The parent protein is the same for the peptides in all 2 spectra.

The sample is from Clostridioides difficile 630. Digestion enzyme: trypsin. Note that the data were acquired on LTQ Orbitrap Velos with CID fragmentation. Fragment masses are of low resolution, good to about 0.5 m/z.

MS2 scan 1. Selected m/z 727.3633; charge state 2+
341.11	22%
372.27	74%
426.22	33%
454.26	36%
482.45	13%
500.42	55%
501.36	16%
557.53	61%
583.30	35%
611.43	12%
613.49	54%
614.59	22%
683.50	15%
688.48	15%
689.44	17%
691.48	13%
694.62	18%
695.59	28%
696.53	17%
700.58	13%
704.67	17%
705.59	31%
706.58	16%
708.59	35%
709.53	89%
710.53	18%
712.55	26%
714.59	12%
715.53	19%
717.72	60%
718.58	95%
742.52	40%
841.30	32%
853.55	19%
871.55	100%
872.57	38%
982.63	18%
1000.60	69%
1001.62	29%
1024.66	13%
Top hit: (-17.03)-QNDLEEEIKGPAK
Match confidence: 99%
Ions assigned:
341.11,b3
372.27,y4
426.22,a4
454.26,b4
482.45,y5-H2O
500.42,y5
501.36,y5 isotope
557.53,y10^2
583.30,b5
613.49,y6
614.59,y6 isotope
718.58,p-H2O^2
742.52,y7
841.30,b7
853.55,y8-H2O
871.55,y8
872.57,y8 isotope
982.63,y9-H2O
1000.60,y9
1001.62,y9 isotope

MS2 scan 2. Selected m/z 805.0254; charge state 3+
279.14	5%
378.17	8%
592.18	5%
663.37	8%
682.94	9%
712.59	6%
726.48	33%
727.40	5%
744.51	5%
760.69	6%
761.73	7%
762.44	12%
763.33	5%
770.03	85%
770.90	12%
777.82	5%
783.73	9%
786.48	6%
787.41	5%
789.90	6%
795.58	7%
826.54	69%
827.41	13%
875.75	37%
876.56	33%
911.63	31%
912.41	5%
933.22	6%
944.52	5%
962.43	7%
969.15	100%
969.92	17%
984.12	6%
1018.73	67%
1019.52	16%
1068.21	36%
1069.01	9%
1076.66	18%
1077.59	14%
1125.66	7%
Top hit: YDVVDAVLSSDINDVSDM(+15.99)HM(+15.99)R
Match confidence: 98%
Ions assigned:
279.14,b2
378.17,b3
592.18,b5
663.37,b6
682.94,y11^2
712.59,y19^3
726.48,y12^2
744.51,b7-H2O
762.44,b7
763.33,b7 isotope
770.03,y13^2
826.54,y14^2
875.75,y15^2 or b8
911.63,y16^2
944.52,b9-H2O
962.43,b9
969.15,y17^2
1018.73,y18^2
1068.21,y19^2
1125.66,y20^2

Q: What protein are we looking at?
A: Glycine--tRNA ligase beta subunit (glyS, Q182B8).

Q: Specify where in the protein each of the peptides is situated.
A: QNDLEEEIKGPAK (64-76), YDVVDAVLSSDINDVSDMHMR (543-563).

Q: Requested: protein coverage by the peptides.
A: 34 of 688 amino acid residues (5%).